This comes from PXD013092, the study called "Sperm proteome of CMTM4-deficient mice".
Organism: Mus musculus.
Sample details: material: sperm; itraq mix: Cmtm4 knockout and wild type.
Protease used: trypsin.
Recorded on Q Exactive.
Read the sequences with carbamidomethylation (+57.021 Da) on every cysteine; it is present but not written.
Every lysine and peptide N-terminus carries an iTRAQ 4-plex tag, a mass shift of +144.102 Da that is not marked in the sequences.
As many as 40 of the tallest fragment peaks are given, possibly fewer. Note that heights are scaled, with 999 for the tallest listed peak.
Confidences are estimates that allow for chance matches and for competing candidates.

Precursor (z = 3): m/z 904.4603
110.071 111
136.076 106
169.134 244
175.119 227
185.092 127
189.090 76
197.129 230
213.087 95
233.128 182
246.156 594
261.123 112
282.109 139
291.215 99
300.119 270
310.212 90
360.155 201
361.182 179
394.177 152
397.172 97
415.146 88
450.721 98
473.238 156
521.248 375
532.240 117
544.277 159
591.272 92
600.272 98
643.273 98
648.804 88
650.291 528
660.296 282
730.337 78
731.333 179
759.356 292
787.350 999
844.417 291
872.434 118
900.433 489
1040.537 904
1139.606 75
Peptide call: FNDEHIPDSPYLVPVIAPSDDAR
Match probability: 90%
Other contenders: nothing close
Modifications: only the fixed ones
Formula: C119[13C]3H183N30[15N]O39
Mass error: +8.5 ppm
Intensity explained: 91%
Cleavages seen: 15 of 22
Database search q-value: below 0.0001
Precursor neutral mass: 2710.359 Da
Order not fixed by the main ion series: F1-D3, P7-S9, P14-V15, P18-D20
Annotation: 110.071 (H immonium), 136.076 (Y immonium), 169.134 (VP-CO internal), 175.119 (y1), 185.092 (SP internal), 197.129 (VP internal), 213.087 (PD internal), 233.128 (PY-CO internal), 246.156 (y2), 261.123 (PY internal), 282.109 (PDS-H2O internal), 300.119 (PDS internal), 310.212 (LVP internal), 361.182 (y3), 394.177 (b5^2), 397.172 (PDSP internal), 415.146 (PSDD internal), 450.721 (b6^2), 521.248 (b3), 591.272 (b9-H2O^2), 600.272 (b9^2), 643.273 (y6-NH3), 648.804 (b10^2), 650.291 (b4), 660.296 (y6), 730.337 (b11^2), 731.333 (y7), 759.356 (a5), 787.350 (b5), 844.417 (y8), 872.434 (a6), 900.433 (b6), 1040.537 (y10), 1139.606 (y11)